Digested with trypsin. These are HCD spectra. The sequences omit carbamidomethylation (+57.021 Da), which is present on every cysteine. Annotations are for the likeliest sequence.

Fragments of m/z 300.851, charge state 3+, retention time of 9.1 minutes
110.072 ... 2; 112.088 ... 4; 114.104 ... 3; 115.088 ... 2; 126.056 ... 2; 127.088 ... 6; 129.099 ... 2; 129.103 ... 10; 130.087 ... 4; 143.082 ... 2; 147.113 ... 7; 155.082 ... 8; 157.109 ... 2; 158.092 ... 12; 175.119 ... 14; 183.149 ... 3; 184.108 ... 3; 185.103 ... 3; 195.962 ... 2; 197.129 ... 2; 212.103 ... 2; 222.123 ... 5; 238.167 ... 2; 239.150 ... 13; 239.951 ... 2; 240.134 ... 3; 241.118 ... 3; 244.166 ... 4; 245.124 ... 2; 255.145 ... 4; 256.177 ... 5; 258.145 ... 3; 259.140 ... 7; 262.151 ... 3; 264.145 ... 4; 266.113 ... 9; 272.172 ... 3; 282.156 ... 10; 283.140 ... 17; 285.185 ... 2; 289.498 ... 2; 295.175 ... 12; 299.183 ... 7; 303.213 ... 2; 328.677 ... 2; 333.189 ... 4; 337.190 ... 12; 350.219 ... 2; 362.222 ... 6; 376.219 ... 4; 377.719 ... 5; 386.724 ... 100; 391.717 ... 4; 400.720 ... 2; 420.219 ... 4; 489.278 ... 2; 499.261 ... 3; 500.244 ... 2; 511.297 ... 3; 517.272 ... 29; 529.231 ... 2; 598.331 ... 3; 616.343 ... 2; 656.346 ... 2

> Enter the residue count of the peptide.
Number of residues: 8.

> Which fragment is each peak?
175.119 y1
262.151 y2
333.189 y3
420.219 y4
517.272 y5
259.140 y5^2+
337.190 y6^2+
386.724 y7^2+
157.109 y1-H2O
158.092 y1-NH3
245.124 y2-NH3
499.261 y5-H2O
500.244 y5-NH3
656.346 y6-NH3
328.677 y6-NH3^2+
377.719 y7-H2O^2+
295.175 precursor-NH3^3+
256.177 int(VR)
112.088 immonium R-NH3

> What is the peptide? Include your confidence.
KVRPSASR
Reliability: 0.99

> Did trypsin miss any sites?
1, on the C-terminal side of K1.